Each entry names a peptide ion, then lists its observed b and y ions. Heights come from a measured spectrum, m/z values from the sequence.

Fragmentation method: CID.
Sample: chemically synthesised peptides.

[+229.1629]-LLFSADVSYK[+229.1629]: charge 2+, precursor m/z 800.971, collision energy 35
peak_mz: 725.440 | abundance: 999 | label: y4
peak_mz: 876.503 | abundance: 989 | label: b6
peak_mz: 343.254 | abundance: 793 | label: b1
peak_mz: 1145.604 | abundance: 556 | label: y8
peak_mz: 456.338 | abundance: 536 | label: b2
peak_mz: 626.371 | abundance: 515 | label: y3
peak_mz: 998.536 | abundance: 505 | label: y7
peak_mz: 1258.688 | abundance: 443 | label: y9
peak_mz: 603.407 | abundance: 391 | label: b3
peak_mz: 376.276 | abundance: 258 | label: y1
peak_mz: 840.466 | abundance: 258 | label: y5
peak_mz: 975.571 | abundance: 258 | label: b7
peak_mz: 690.439 | abundance: 247 | label: b4
peak_mz: 911.504 | abundance: 237 | label: y6
peak_mz: 539.339 | abundance: 216 | label: y2
peak_mz: 761.476 | abundance: 165 | label: b5
peak_mz: 1062.603 | abundance: 144 | label: b8
peak_mz: 1225.667 | abundance: 51 | label: b9

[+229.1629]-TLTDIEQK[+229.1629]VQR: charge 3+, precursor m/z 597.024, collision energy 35
peak_mz: 565.348 | abundance: 999 | label: y7(2+)
peak_mz: 660.377 | abundance: 450 | label: b4
peak_mz: 444.302 | abundance: 190 | label: b2
peak_mz: 807.977 | abundance: 140 | label: b10(2+)
peak_mz: 694.414 | abundance: 90 | label: b8(2+)
peak_mz: 743.948 | abundance: 70 | label: b9(2+)
peak_mz: 902.503 | abundance: 60 | label: b6
peak_mz: 729.927 | abundance: 50 | label: y10(2+)
peak_mz: 773.461 | abundance: 30 | label: b5
peak_mz: 175.119 | abundance: 20 | label: y1
peak_mz: 331.218 | abundance: 20 | label: b1
peak_mz: 508.806 | abundance: 20 | label: y6(2+)
peak_mz: 545.350 | abundance: 20 | label: b3
peak_mz: 673.385 | abundance: 20 | label: y9(2+)
peak_mz: 303.178 | abundance: 10 | label: y2
peak_mz: 402.246 | abundance: 10 | label: y3
peak_mz: 622.862 | abundance: 10 | label: y8(2+)

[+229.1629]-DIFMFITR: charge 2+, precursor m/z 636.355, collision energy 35
peak_mz: 883.459 | abundance: 999 | label: b5
peak_mz: 927.512 | abundance: 709 | label: y7
peak_mz: 736.390 | abundance: 689 | label: b4
peak_mz: 345.197 | abundance: 639 | label: b1
peak_mz: 996.543 | abundance: 589 | label: b6
peak_mz: 814.428 | abundance: 519 | label: y6
peak_mz: 605.350 | abundance: 410 | label: b3
peak_mz: 1097.590 | abundance: 390 | label: b7
peak_mz: 458.281 | abundance: 270 | label: b2
peak_mz: 667.360 | abundance: 170 | label: y5
peak_mz: 536.319 | abundance: 120 | label: y4
peak_mz: 276.167 | abundance: 60 | label: y2
peak_mz: 389.251 | abundance: 60 | label: y3

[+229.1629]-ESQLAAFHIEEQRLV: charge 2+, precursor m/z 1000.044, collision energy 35
peak_mz: 941.505 | abundance: 999 | label: b14(2+)
peak_mz: 884.963 | abundance: 775 | label: b13(2+)
peak_mz: 829.462 | abundance: 760 | label: b6
peak_mz: 758.425 | abundance: 731 | label: b5
peak_mz: 976.530 | abundance: 731 | label: b7
peak_mz: 1023.558 | abundance: 731 | label: y8
peak_mz: 1241.664 | abundance: 701 | label: y10
peak_mz: 1170.627 | abundance: 567 | label: y9
peak_mz: 574.303 | abundance: 552 | label: b3
peak_mz: 687.387 | abundance: 552 | label: b4
peak_mz: 1312.701 | abundance: 537 | label: y11
peak_mz: 1113.589 | abundance: 492 | label: b8
peak_mz: 515.330 | abundance: 418 | label: y4
peak_mz: 773.415 | abundance: 403 | label: y6
peak_mz: 886.499 | abundance: 388 | label: y7
peak_mz: 644.373 | abundance: 343 | label: y5
peak_mz: 1355.716 | abundance: 328 | label: b10
peak_mz: 1484.758 | abundance: 313 | label: b11
peak_mz: 656.854 | abundance: 283 | label: y11(2+)
peak_mz: 1226.673 | abundance: 283 | label: b9
peak_mz: 1425.785 | abundance: 283 | label: y12
peak_mz: 742.883 | abundance: 239 | label: b11(2+)
peak_mz: 1640.875 | abundance: 224 | label: y14
peak_mz: 359.213 | abundance: 194 | label: b1
peak_mz: 678.361 | abundance: 194 | label: b10(2+)
peak_mz: 713.396 | abundance: 179 | label: y12(2+)
peak_mz: 806.912 | abundance: 164 | label: b12(2+)
peak_mz: 446.245 | abundance: 149 | label: b2
peak_mz: 557.298 | abundance: 134 | label: b8(2+)
peak_mz: 820.941 | abundance: 119 | label: y14(2+)
peak_mz: 621.336 | abundance: 104 | label: y10(2+)
peak_mz: 1553.844 | abundance: 75 | label: y13
peak_mz: 1612.817 | abundance: 75 | label: b12
peak_mz: 443.753 | abundance: 60 | label: y7(2+)
peak_mz: 387.271 | abundance: 45 | label: y3
peak_mz: 512.283 | abundance: 45 | label: y8(2+)
peak_mz: 777.425 | abundance: 30 | label: y13(2+)

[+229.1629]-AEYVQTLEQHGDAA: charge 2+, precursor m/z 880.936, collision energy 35
peak_mz: 800.894 | abundance: 999 | label: b12(2+)
peak_mz: 836.412 | abundance: 589 | label: b13(2+)
peak_mz: 1163.615 | abundance: 280 | label: b8
peak_mz: 1291.673 | abundance: 280 | label: b9
peak_mz: 692.382 | abundance: 230 | label: b4
peak_mz: 714.870 | abundance: 220 | label: b10(2+)
peak_mz: 743.380 | abundance: 190 | label: b11(2+)
peak_mz: 820.440 | abundance: 140 | label: b5
peak_mz: 1034.572 | abundance: 140 | label: b7
peak_mz: 470.199 | abundance: 100 | label: y5
peak_mz: 921.488 | abundance: 90 | label: b6
peak_mz: 593.313 | abundance: 80 | label: b3
peak_mz: 430.250 | abundance: 70 | label: b2
peak_mz: 840.385 | abundance: 50 | label: y8
peak_mz: 727.301 | abundance: 40 | label: y7
peak_mz: 941.432 | abundance: 40 | label: y9
peak_mz: 420.696 | abundance: 30 | label: y8(2+)
peak_mz: 301.207 | abundance: 20 | label: b1
peak_mz: 471.220 | abundance: 20 | label: y9(2+)
peak_mz: 598.258 | abundance: 20 | label: y6
peak_mz: 1069.491 | abundance: 20 | label: y10
peak_mz: 1168.559 | abundance: 20 | label: y11
peak_mz: 1331.623 | abundance: 20 | label: y12
peak_mz: 730.836 | abundance: 10 | label: y13(2+)

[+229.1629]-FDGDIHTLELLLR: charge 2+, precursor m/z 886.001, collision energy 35
peak_mz: 664.314 | abundance: 999 | label: b4
peak_mz: 1107.688 | abundance: 829 | label: y9
peak_mz: 1279.737 | abundance: 519 | label: y11
peak_mz: 492.266 | abundance: 500 | label: b2
peak_mz: 629.319 | abundance: 440 | label: b9(2+)
peak_mz: 685.861 | abundance: 350 | label: b10(2+)
peak_mz: 994.604 | abundance: 260 | label: y8
peak_mz: 514.371 | abundance: 230 | label: y4
peak_mz: 857.545 | abundance: 210 | label: y7
peak_mz: 777.398 | abundance: 190 | label: b5
peak_mz: 1257.631 | abundance: 140 | label: b9
peak_mz: 1394.764 | abundance: 130 | label: y12
peak_mz: 756.498 | abundance: 110 | label: y6
peak_mz: 377.239 | abundance: 100 | label: b1
peak_mz: 914.457 | abundance: 100 | label: b6
peak_mz: 508.256 | abundance: 90 | label: b7(2+)
peak_mz: 643.414 | abundance: 80 | label: y5
peak_mz: 742.403 | abundance: 80 | label: b11(2+)
peak_mz: 1596.883 | abundance: 80 | label: b12
peak_mz: 457.732 | abundance: 70 | label: b6(2+)
peak_mz: 564.798 | abundance: 60 | label: b8(2+)
peak_mz: 798.945 | abundance: 60 | label: b12(2+)
peak_mz: 1370.715 | abundance: 60 | label: b10
peak_mz: 1015.505 | abundance: 50 | label: b7
peak_mz: 1483.799 | abundance: 50 | label: b11
peak_mz: 697.886 | abundance: 40 | label: y12(2+)
peak_mz: 549.287 | abundance: 30 | label: b3
peak_mz: 1128.589 | abundance: 30 | label: b8
peak_mz: 1222.715 | abundance: 30 | label: y10
peak_mz: 611.861 | abundance: 20 | label: y10(2+)
peak_mz: 288.203 | abundance: 10 | label: y2
peak_mz: 401.287 | abundance: 10 | label: y3
peak_mz: 497.806 | abundance: 10 | label: y8(2+)

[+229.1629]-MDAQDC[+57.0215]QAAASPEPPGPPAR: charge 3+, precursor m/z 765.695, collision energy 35
peak_mz: 917.484 | abundance: 999 | label: y9
peak_mz: 1004.516 | abundance: 436 | label: y10
peak_mz: 691.389 | abundance: 413 | label: y7
peak_mz: 346.198 | abundance: 299 | label: y7(2+)
peak_mz: 459.246 | abundance: 195 | label: y9(2+)
peak_mz: 675.333 | abundance: 149 | label: b4
peak_mz: 1075.553 | abundance: 138 | label: y11
peak_mz: 502.762 | abundance: 103 | label: y10(2+)
peak_mz: 1378.593 | abundance: 92 | label: b11
peak_mz: 594.336 | abundance: 80 | label: y6
peak_mz: 1291.561 | abundance: 80 | label: b10
peak_mz: 790.360 | abundance: 69 | label: b5
peak_mz: 1149.487 | abundance: 69 | label: b8
peak_mz: 1220.524 | abundance: 69 | label: b9
peak_mz: 547.275 | abundance: 57 | label: b3
peak_mz: 820.431 | abundance: 57 | label: y8
peak_mz: 1078.449 | abundance: 57 | label: b7
peak_mz: 1604.688 | abundance: 57 | label: b13
peak_mz: 440.262 | abundance: 46 | label: y4
peak_mz: 476.238 | abundance: 46 | label: b2
peak_mz: 753.362 | abundance: 46 | label: y15(2+)
peak_mz: 950.391 | abundance: 46 | label: b6
peak_mz: 297.672 | abundance: 34 | label: y6(2+)
peak_mz: 497.283 | abundance: 34 | label: y5
peak_mz: 609.317 | abundance: 34 | label: y13(2+)
peak_mz: 1146.590 | abundance: 34 | label: y12
peak_mz: 343.209 | abundance: 23 | label: y3
peak_mz: 538.280 | abundance: 23 | label: y11(2+)
peak_mz: 573.799 | abundance: 23 | label: y12(2+)
peak_mz: 673.347 | abundance: 23 | label: y14(2+)
peak_mz: 810.875 | abundance: 11 | label: y16(2+)
peak_mz: 874.905 | abundance: 11 | label: y17(2+)
peak_mz: 967.937 | abundance: 11 | label: y19(2+)

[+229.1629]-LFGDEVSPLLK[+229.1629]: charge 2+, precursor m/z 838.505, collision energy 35
peak_mz: 662.371 | abundance: 999 | label: b4
peak_mz: 699.497 | abundance: 649 | label: y4
peak_mz: 786.529 | abundance: 579 | label: y5
peak_mz: 376.276 | abundance: 569 | label: y1
peak_mz: 1014.640 | abundance: 519 | label: y7
peak_mz: 1187.651 | abundance: 430 | label: b9
peak_mz: 791.414 | abundance: 380 | label: b5
peak_mz: 890.482 | abundance: 330 | label: b6
peak_mz: 343.254 | abundance: 310 | label: b1
peak_mz: 977.514 | abundance: 280 | label: b7
peak_mz: 489.360 | abundance: 260 | label: y2
peak_mz: 490.323 | abundance: 260 | label: b2
peak_mz: 885.597 | abundance: 210 | label: y6
peak_mz: 1186.688 | abundance: 150 | label: y9
peak_mz: 602.444 | abundance: 120 | label: y3
peak_mz: 1333.756 | abundance: 120 | label: y10
peak_mz: 565.337 | abundance: 90 | label: y8(2+)
peak_mz: 1300.735 | abundance: 90 | label: b10
peak_mz: 547.344 | abundance: 80 | label: b3
peak_mz: 1074.567 | abundance: 50 | label: b8
peak_mz: 1129.667 | abundance: 50 | label: y8
peak_mz: 507.823 | abundance: 10 | label: y7(2+)

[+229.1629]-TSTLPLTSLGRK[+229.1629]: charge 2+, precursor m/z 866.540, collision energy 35
peak_mz: 1100.699 | abundance: 999 | label: y8
peak_mz: 632.382 | abundance: 450 | label: b4
peak_mz: 519.298 | abundance: 300 | label: b3
peak_mz: 789.514 | abundance: 210 | label: y5
peak_mz: 376.276 | abundance: 170 | label: y1
peak_mz: 842.518 | abundance: 170 | label: b6
peak_mz: 1401.863 | abundance: 160 | label: y11
peak_mz: 1356.805 | abundance: 140 | label: b11
peak_mz: 1213.783 | abundance: 120 | label: y9
peak_mz: 1314.831 | abundance: 120 | label: y10
peak_mz: 418.250 | abundance: 90 | label: b2
peak_mz: 890.562 | abundance: 80 | label: y6
peak_mz: 331.218 | abundance: 70 | label: b1
peak_mz: 701.435 | abundance: 70 | label: y11(2+)
peak_mz: 589.398 | abundance: 60 | label: y3
peak_mz: 702.482 | abundance: 60 | label: y4
peak_mz: 943.566 | abundance: 60 | label: b7
peak_mz: 550.853 | abundance: 50 | label: y8(2+)
peak_mz: 607.395 | abundance: 40 | label: y9(2+)
peak_mz: 657.919 | abundance: 30 | label: y10(2+)
peak_mz: 729.434 | abundance: 30 | label: b5
peak_mz: 1003.646 | abundance: 30 | label: y7
peak_mz: 502.327 | abundance: 20 | label: y7(2+)
peak_mz: 1030.598 | abundance: 20 | label: b8
peak_mz: 1143.682 | abundance: 20 | label: b9
peak_mz: 445.785 | abundance: 10 | label: y6(2+)
peak_mz: 532.377 | abundance: 10 | label: y2

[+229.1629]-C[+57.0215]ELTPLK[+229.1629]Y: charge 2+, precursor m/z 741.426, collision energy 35
peak_mz: 650.889 | abundance: 999 | label: b7(2+)
peak_mz: 749.476 | abundance: 539 | label: y4
peak_mz: 519.243 | abundance: 330 | label: b2
peak_mz: 632.328 | abundance: 320 | label: b3
peak_mz: 850.524 | abundance: 280 | label: y5
peak_mz: 963.608 | abundance: 240 | label: y6
peak_mz: 539.339 | abundance: 220 | label: y2
peak_mz: 943.512 | abundance: 140 | label: b6
peak_mz: 390.201 | abundance: 130 | label: b1
peak_mz: 652.423 | abundance: 120 | label: y3
peak_mz: 1092.650 | abundance: 120 | label: y7
peak_mz: 830.428 | abundance: 50 | label: b5
peak_mz: 546.829 | abundance: 10 | label: y7(2+)

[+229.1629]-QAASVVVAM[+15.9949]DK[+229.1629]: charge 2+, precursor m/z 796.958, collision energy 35
peak_mz: 376.276 | abundance: 999 | label: y1
peak_mz: 1217.640 | abundance: 529 | label: b10
peak_mz: 884.540 | abundance: 470 | label: b7
peak_mz: 785.472 | abundance: 450 | label: b6
peak_mz: 686.403 | abundance: 440 | label: b5
peak_mz: 500.303 | abundance: 330 | label: b3
peak_mz: 907.512 | abundance: 320 | label: y6
peak_mz: 709.375 | abundance: 290 | label: y4
peak_mz: 358.229 | abundance: 280 | label: b1
peak_mz: 955.577 | abundance: 260 | label: b8
peak_mz: 1093.612 | abundance: 250 | label: y8
peak_mz: 587.335 | abundance: 240 | label: b4
peak_mz: 808.444 | abundance: 200 | label: y5
peak_mz: 1235.687 | abundance: 200 | label: y10
peak_mz: 429.266 | abundance: 190 | label: b2
peak_mz: 1164.650 | abundance: 160 | label: y9
peak_mz: 638.338 | abundance: 120 | label: y3
peak_mz: 491.303 | abundance: 110 | label: y2
peak_mz: 1006.580 | abundance: 90 | label: y7
peak_mz: 1102.613 | abundance: 50 | label: b9
peak_mz: 618.347 | abundance: 10 | label: y10(2+)

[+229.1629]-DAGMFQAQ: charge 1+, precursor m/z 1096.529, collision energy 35
peak_mz: 879.423 | abundance: 999 | label: b6
peak_mz: 950.460 | abundance: 919 | label: b7
peak_mz: 751.365 | abundance: 400 | label: b5
peak_mz: 604.296 | abundance: 330 | label: b4
peak_mz: 473.256 | abundance: 140 | label: b3
peak_mz: 345.197 | abundance: 70 | label: b1
peak_mz: 416.234 | abundance: 70 | label: b2
peak_mz: 752.340 | abundance: 50 | label: y7

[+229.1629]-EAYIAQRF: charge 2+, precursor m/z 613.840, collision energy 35
peak_mz: 531.301 | abundance: 999 | label: b7(2+)
peak_mz: 706.397 | abundance: 839 | label: b4
peak_mz: 593.313 | abundance: 649 | label: b3
peak_mz: 777.434 | abundance: 569 | label: b5
peak_mz: 868.468 | abundance: 539 | label: y7
peak_mz: 359.213 | abundance: 350 | label: b1
peak_mz: 905.493 | abundance: 350 | label: b6
peak_mz: 797.430 | abundance: 250 | label: y6
peak_mz: 430.250 | abundance: 240 | label: b2
peak_mz: 521.283 | abundance: 160 | label: y4
peak_mz: 634.367 | abundance: 150 | label: y5
peak_mz: 322.187 | abundance: 100 | label: y2
peak_mz: 450.246 | abundance: 50 | label: y3
peak_mz: 399.219 | abundance: 30 | label: y6(2+)
peak_mz: 434.737 | abundance: 10 | label: y7(2+)